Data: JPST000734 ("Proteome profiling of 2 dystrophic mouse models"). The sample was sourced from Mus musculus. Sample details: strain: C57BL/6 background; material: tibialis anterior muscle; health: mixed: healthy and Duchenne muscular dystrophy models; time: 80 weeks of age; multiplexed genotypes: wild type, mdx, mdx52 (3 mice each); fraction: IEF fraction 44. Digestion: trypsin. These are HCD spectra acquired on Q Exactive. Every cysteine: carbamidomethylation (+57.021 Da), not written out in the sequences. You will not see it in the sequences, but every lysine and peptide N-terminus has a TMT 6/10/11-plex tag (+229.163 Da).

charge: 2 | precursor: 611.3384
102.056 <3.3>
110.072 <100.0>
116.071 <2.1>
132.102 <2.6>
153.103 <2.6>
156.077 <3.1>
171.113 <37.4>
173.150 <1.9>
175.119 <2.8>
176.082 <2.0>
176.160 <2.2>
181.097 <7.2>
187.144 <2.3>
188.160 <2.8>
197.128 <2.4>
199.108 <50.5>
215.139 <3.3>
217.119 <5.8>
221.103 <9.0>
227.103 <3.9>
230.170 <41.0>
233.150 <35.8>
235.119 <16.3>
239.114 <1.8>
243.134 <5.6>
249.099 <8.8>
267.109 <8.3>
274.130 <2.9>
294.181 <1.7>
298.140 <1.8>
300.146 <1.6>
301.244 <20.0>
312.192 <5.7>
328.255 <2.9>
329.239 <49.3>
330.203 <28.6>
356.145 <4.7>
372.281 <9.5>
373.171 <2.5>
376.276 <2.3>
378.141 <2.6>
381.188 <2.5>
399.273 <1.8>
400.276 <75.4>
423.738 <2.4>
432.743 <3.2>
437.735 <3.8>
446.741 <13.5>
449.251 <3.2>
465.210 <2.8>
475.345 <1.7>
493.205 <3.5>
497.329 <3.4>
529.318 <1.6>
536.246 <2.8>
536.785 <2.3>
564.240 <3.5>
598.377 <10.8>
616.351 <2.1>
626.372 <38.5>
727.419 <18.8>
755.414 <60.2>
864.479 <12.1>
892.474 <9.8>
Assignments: 102.056 (immonium E), 110.072 (immonium H), 132.102 (y1), 171.113 (PT-CO internal), 181.097 (PT-H2O internal), 199.108 (PT internal), 215.139 (y2-H2O), 227.103 (PE internal), 230.170 (whole tag), 233.150 (y2), 235.119 (HP internal), 239.114 (EH-CO internal), 249.099 (EH-H2O internal), 267.109 (EH internal), 298.140 (APE internal), 301.244 (a1), 312.192 (y3-H2O), 329.239 (b1), 330.203 (y3), 356.145 (PEE internal), 372.281 (a2), 400.276 (b2), 437.735 (b6-H2O^2), 446.741 (b6^2), 449.251 (y4-H2O), 465.210 (EHPT internal), 493.205 (PEEH internal), 497.329 (b3), 536.785 (b8-H2O^2), 598.377 (a4), 626.372 (b4), 727.419 (a5), 755.414 (b5), 864.479 (a6), 892.474 (b6)
Likeliest peptide: VAPEEHPTL, probability 0.99
Elemental formula: C52[13C]4H89N12[15N]O17
Calculated mass: 1220.6604 Da
Cleavages seen: 8 of 8
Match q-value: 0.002
Measured neutral mass: 1220.662 Da
Peptide ends: one end was not made by the enzyme